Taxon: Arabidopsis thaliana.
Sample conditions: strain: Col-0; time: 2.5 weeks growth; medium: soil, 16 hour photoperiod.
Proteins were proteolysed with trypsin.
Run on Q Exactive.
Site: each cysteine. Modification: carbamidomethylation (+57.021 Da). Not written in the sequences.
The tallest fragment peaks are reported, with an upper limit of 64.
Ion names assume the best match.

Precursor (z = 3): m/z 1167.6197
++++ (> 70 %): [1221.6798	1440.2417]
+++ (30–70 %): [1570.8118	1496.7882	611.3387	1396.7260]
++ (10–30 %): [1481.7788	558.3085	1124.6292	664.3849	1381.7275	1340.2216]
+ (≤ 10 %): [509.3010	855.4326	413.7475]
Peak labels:
  558.3085 y4
  1124.6292 y9
  1221.6798 y10
  611.3387 y10++
  1381.7275 y11
  1440.2417 y25++
  1496.7882 y26++
  1396.7260 b12
  664.3849 int. PPNINK
Match: TLFFLSDDSTLRPVAIELTCPPNINKPQWK
Assignment confidence: 60%
Competing matches: nothing close